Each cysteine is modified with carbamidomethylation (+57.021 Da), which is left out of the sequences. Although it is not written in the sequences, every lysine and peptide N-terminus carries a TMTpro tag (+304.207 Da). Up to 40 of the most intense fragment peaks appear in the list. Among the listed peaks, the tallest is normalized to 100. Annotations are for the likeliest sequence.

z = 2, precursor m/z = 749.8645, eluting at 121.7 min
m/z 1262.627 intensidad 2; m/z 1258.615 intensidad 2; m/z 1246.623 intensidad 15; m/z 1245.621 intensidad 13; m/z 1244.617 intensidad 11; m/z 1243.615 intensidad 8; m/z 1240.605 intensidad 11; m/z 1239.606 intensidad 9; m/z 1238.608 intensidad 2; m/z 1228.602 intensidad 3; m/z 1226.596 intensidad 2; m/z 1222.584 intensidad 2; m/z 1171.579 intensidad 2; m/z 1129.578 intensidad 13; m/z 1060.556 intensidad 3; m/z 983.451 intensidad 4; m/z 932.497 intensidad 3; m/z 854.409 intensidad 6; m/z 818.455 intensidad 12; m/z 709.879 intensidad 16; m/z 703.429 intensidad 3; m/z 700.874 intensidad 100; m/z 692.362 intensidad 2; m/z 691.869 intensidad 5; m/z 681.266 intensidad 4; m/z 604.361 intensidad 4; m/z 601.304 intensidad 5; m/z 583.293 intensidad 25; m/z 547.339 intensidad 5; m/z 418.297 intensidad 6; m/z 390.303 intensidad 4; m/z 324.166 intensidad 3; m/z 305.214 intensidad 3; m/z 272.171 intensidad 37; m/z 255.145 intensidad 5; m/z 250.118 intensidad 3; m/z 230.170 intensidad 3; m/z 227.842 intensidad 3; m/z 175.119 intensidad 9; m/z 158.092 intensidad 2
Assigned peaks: 158.092: y1-NH3+, 175.119: y1+, 255.145: y2-NH3+, 272.171: y2+, 305.214: intact tag, 390.303: a1+, 418.297: b1+, 547.339: b2+, 583.293: y6-H3PO4+, 604.361: b3+, 681.266: y6+, 700.874: prec-H3PO4++, 703.429: b4+, 818.455: b5+, 854.409: y9-H3PO4+, 932.497: b7+, 983.451: y10-H3PO4+, 1060.556: b8+, 1129.578: b9-H3PO4+
Top candidate: LEGVDGGQS[+79.9663]PR
ID confidence: 0.99
Other possibilities: none found
Modifications: phosphorylation on S9; Molecular formula: C53[13C]7H101N16[15N]2O24P; Explained intensity: 67%; Bond coverage: 9 of 10; Protein match: Eukaryotic elongation factor 2 kinase (EEF2K, O00418); Order not shown by the fragments: none

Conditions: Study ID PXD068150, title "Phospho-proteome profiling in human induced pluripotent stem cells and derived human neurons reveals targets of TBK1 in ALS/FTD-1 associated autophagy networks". Sample origin: Homo sapiens. The sample was digested using trypsin. Fragmentation was carried out by HCD.